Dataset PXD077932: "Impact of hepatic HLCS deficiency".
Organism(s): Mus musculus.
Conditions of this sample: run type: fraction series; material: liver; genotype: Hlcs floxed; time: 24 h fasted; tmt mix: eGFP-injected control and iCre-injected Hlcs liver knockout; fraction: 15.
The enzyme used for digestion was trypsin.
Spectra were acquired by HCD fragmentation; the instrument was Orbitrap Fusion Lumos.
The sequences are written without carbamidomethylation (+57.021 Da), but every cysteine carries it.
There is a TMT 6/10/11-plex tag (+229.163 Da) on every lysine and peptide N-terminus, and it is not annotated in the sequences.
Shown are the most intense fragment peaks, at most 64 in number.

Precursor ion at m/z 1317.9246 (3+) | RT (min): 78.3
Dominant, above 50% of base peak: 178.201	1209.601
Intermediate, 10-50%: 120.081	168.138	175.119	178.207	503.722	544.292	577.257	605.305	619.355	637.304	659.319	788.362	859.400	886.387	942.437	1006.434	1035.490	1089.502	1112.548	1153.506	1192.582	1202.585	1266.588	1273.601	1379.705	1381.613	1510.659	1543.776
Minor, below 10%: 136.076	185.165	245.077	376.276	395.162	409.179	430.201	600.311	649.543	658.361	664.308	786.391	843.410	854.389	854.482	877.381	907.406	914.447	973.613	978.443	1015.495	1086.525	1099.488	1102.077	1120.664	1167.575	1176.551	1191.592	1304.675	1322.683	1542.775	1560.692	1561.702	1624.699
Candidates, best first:
* AAGDDEAM(ox)FIDENFCTALEYGLPPTAGWGM(ox)GIDR, 0.90
Modifications: oxidation on M8 and oxidation on M30; Chemical formula: C169[13C]4H256N41[15N]O58S3; Calculated monoisotopic mass: 3950.7640 Da; Share of listed intensity explained: 68%; Bond coverage: 16 of 33; Source protein: Lysine--tRNA ligase (Kars1, Q99MN1); Protein positions: 518-551; Taxon: Mus musculus; Observed mass: 3950.752 Da
Assigned peaks:
m/z 120.081: imm F
m/z 136.076: imm Y
m/z 175.119: y1
m/z 245.077: internal-DE
m/z 544.292: b4
m/z 600.311: y6-CH4SO
m/z 605.305: y12-CH4SO 2+
m/z 637.304: y12 2+
m/z 659.319: b5
m/z 664.308: y6
m/z 786.391: y7-CH4SO
m/z 788.362: b6
m/z 843.410: y8-CH4SO
m/z 859.400: b7
m/z 907.406: y8
m/z 914.447: y9-CH4SO
m/z 942.437: b8-CH4SO
m/z 978.443: y9
m/z 1006.434: b8
m/z 1015.495: y10-CH4SO
m/z 1089.502: b9-CH4SO
m/z 1112.548: y11-CH4SO
m/z 1153.506: b9
m/z 1176.551: y11
m/z 1202.585: b10-CH4SO
m/z 1209.601: y12-CH4SO
m/z 1266.588: b10
m/z 1273.601: y12
m/z 1322.683: y13-CH4SO
m/z 1379.705: y14-CH4SO
m/z 1381.613: b11
m/z 1510.659: b12
m/z 1542.775: y15-CH4SO
m/z 1560.692: b13-CH4SO
m/z 1561.702: b13-CH4SO 13C
m/z 1624.699: b13